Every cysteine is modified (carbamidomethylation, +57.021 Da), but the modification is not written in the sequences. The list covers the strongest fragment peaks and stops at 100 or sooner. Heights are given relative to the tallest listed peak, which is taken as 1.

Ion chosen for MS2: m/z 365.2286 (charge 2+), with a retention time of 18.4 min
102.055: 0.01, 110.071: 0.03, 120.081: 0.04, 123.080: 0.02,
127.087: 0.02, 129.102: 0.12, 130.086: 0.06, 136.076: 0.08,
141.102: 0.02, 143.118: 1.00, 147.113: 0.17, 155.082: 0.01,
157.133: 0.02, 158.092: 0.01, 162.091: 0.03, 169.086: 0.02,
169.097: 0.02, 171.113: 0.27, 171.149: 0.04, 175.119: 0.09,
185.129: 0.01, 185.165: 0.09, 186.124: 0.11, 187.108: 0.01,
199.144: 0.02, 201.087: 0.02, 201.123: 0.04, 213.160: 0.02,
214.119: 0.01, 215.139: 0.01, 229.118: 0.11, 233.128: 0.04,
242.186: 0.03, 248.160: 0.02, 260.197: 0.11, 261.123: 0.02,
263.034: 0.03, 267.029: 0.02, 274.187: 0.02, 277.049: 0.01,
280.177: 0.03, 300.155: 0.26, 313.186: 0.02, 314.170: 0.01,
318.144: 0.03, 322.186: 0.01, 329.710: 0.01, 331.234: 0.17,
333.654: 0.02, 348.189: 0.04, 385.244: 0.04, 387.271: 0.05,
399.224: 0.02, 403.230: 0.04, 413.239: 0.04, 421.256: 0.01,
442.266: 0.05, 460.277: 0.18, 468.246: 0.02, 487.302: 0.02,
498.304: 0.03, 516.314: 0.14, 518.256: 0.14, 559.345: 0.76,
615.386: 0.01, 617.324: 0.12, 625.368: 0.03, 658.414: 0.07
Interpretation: AVVEALK (prob. 0.99)
Modifications: none
Formula: C33H60N8O10
Monoisotopic mass: 728.4432 Da
Bond coverage: 6 of 6
Measured neutral mass: 728.443 Da
Interpreted peaks: 143.118 = a2, 559.345 = y5, 171.113 = b2, 300.155 = int VEA, 460.277 = y4, 331.234 = y3, 147.113 = y1, 129.102 = y1-H2O, 260.197 = y2, 229.118 = int VE, 658.414 = y6, 130.086 = y1-NH3, 442.266 = y4-H2O, 413.239 = int VEAL, 201.123 = int VE-CO, 171.149 = int VV-CO, 280.177 = y5++, 242.186 = a3, 201.087 = int EA, 199.144 = int VV, 399.224 = b4, 157.133 = int AL-CO, 185.129 = int AL, 329.710 = y6++, 314.170 = int EAL, 102.055 = E immonium

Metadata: Digestion: trypsin. The instrument in this experiment was Orbitrap Exploris 480; ions were fragmented by HCD.